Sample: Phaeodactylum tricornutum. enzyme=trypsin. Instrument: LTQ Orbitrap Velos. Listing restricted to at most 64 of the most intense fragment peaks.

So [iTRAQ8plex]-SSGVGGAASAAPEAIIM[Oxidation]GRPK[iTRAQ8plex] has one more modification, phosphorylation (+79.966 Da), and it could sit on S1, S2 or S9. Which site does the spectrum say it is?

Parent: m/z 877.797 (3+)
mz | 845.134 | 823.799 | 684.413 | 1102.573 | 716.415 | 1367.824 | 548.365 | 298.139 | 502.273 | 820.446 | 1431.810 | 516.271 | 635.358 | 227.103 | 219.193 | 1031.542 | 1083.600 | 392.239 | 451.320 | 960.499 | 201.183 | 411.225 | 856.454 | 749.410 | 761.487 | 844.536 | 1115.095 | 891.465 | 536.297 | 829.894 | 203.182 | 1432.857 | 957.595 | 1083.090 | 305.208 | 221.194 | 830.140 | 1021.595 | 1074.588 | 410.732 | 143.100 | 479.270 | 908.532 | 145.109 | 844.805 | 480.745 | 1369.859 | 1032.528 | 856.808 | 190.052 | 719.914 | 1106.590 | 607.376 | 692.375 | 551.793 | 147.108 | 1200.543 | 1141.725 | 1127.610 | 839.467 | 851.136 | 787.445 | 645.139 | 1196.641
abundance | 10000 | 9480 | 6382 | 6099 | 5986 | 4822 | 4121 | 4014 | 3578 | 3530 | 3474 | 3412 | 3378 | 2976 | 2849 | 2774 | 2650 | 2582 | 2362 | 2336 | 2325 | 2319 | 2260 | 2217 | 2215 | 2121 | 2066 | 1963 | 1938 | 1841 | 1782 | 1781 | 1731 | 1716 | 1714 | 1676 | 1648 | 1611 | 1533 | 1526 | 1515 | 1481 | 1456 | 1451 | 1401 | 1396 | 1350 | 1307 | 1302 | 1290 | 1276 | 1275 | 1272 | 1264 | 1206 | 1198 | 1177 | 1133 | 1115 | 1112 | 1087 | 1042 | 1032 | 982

The peptide is [iTRAQ8plex]-SSGVGGAAS[Phospho]AAPEAIIM[Oxidation]GRPK[iTRAQ8plex]; the site is S9. Judged by b4 at 635.358, b6 at 749.410 and b7 at 820.446, the fit is to S9 and not to S2. The site that agrees with b1 at 392.239, b4 at 635.358 and b7 at 820.446 is S9 and not S1.

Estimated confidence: secure
Fragment matches:
int APE 298.139
cleaved tag 305.208
b1 392.239
y1 451.320
b2 479.270
b3 536.297
y2 548.365
b4 635.358
y10-CH4SO^2+ 684.413
b5 692.375
y10^2+ 716.415
b6 749.410
y4 761.487
y12^2+ 787.445
b7 820.446
precursor-H3PO4^3+ 845.134
precursor-CH4SO^3+ 856.454
b8 891.465
y5 908.532
b9-H3PO4 960.499
y6 1021.595
b10-H3PO4 1031.542
b11-H3PO4 1102.573
y8-CH4SO 1141.725
b11 1200.543
y10-CH4SO 1367.824
y10 1431.810